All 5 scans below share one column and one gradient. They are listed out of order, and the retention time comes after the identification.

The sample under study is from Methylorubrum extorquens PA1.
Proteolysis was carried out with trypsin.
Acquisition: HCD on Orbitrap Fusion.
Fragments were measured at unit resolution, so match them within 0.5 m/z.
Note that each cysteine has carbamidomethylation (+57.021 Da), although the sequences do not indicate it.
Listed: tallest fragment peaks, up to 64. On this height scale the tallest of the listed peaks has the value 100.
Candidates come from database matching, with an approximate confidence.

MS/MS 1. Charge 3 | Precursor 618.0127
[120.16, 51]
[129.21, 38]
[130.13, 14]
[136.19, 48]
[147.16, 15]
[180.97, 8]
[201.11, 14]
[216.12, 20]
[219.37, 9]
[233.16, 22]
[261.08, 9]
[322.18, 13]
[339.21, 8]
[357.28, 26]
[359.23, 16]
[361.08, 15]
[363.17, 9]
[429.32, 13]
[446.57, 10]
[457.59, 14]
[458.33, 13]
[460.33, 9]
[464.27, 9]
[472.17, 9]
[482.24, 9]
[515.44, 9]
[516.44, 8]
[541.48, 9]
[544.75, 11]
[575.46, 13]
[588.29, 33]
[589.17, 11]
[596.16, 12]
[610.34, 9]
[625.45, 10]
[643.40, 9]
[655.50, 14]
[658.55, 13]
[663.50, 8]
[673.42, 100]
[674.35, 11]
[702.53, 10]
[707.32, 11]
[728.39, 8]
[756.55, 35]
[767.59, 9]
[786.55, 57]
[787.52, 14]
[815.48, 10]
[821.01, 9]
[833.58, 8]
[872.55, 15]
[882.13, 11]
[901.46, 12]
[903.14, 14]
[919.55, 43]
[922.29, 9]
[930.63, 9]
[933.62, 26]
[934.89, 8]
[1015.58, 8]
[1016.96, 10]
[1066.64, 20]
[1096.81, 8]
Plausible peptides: {"KLGTQDLYFISQTPLK": "very high"}
Peaks accounted for:
y6: 673.42
y7: 786.55
imm F: 120.16
imm Y: 136.19
b8: 919.55
y1-18: 129.21
b7: 756.55
y3: 357.28
y8: 933.62
b9: 1066.64
y1: 147.16
y7 M+1: 787.52
b6^2: 322.18
y4: 458.33
y6 M+1: 674.35
b8^2: 460.33
b6: 643.40
y9: 1096.81
a7: 728.39
Elution time: 67.4 minutes

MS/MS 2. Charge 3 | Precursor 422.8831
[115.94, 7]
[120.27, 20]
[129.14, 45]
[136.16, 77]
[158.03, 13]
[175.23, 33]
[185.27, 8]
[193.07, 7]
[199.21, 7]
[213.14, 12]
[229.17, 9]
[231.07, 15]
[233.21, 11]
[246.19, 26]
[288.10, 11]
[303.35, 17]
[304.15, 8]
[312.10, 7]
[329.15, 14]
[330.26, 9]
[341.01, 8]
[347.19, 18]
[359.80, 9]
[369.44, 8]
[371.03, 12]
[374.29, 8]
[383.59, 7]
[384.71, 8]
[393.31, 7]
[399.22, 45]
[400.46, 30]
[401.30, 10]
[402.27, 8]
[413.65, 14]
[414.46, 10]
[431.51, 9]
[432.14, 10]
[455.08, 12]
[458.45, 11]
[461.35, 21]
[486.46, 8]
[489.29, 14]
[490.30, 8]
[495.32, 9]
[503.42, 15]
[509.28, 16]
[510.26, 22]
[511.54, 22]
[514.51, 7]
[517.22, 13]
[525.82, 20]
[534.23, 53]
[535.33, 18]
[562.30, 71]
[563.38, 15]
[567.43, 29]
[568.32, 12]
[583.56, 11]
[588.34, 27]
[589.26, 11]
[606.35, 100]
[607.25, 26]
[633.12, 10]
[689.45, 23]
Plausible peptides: {"RGGQYVPYNGR": "very high"}
Peaks accounted for:
y5: 606.35
imm Y: 136.16
b5: 562.30
a1: 129.14
b4: 399.22
y1: 175.23
y5 M+1: 607.25
b8^2: 461.35
y4: 509.28
b5 M+1: 563.38
y3-17: 329.15
Elution time: 18.4 minutes

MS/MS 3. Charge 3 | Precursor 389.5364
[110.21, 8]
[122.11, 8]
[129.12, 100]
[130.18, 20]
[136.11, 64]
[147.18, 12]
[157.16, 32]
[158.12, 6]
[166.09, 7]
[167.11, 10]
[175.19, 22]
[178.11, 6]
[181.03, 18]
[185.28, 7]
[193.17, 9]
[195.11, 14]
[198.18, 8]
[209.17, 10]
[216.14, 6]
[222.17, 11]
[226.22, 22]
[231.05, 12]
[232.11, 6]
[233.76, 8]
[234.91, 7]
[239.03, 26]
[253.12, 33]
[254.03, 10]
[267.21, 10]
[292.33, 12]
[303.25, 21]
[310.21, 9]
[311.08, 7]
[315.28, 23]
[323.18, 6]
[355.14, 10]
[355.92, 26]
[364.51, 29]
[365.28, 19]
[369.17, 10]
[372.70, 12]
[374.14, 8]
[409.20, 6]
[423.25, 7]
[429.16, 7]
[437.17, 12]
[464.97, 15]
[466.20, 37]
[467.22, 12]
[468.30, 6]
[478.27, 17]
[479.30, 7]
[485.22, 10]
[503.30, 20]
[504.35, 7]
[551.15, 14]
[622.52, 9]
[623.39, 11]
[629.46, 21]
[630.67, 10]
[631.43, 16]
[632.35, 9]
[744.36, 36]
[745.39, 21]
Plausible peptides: {"THAIDYYKR": "very high"}
Peaks accounted for:
imm Y: 136.11
y3: 466.20
y5: 744.36
y1-18: 157.16
b2: 239.03
y4^2: 315.28
y1: 175.19
y2: 303.25
y5 M+1: 745.39
y4: 629.46
y7^2: 464.97
y3 M+1: 467.22
y5^2: 372.70
b3: 310.21
imm H: 110.21
y3^2: 233.76
b4: 423.25
y6^2: 429.16
Elution time: 12.5 minutes

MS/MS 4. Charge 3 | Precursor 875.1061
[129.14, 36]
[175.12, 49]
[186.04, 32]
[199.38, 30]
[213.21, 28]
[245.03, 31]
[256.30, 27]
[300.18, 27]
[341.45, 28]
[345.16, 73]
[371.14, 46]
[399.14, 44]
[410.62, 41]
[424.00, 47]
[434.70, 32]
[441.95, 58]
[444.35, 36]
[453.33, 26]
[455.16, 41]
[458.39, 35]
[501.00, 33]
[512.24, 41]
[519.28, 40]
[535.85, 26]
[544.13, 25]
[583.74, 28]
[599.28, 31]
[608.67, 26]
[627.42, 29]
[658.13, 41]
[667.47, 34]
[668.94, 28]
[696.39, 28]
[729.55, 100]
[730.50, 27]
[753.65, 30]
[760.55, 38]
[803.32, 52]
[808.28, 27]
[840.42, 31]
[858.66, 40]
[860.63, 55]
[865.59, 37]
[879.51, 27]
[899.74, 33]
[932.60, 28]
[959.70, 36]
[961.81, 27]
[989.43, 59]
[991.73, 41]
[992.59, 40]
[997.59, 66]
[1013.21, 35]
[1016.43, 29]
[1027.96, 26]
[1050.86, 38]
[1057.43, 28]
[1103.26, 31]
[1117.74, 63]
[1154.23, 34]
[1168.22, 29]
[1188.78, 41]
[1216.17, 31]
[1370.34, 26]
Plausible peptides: {"GQNVAEDVTYSGTIAGAMEGTILGIR": "very high"}
Peaks accounted for:
y7: 729.55
y3: 345.16
y11: 1117.74
y9: 989.43
y1: 175.12
b4: 399.14
y12: 1188.78
y8: 858.66
y4: 458.39
y20^2: 1013.21
b2: 186.04
b6: 599.28
b25-18^2: 1216.17
b7-18: 696.39
b3: 300.18
b5-17: 453.33
Elution time: 100.5 minutes

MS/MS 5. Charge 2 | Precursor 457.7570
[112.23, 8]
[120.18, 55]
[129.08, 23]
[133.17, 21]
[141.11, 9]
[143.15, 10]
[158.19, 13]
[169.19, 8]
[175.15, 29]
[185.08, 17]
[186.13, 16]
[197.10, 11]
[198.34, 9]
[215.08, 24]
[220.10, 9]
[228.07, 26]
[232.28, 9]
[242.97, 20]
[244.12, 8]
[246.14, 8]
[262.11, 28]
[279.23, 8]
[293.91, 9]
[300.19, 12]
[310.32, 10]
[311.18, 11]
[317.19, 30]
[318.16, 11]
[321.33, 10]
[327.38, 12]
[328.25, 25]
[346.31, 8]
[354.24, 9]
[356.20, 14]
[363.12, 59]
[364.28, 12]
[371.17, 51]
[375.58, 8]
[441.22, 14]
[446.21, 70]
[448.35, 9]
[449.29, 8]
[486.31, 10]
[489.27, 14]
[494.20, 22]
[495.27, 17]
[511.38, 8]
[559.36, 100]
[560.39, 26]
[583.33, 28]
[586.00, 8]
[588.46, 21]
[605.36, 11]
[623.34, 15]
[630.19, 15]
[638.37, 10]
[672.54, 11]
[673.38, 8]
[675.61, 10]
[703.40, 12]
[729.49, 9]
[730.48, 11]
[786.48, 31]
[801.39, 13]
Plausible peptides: {"GAGGLLEAAR": "very high"}
Peaks accounted for:
y5: 559.36
y4: 446.21
y8: 786.48
y3: 317.19
y1: 175.15
y5 M+1: 560.39
a4: 215.08
b2: 129.08
b3: 186.13
b5: 356.20
a3 or y1-17: 158.19
y3-17: 300.19
y6: 672.54
y7: 729.49
y2: 246.14
Elution time: 35.5 minutes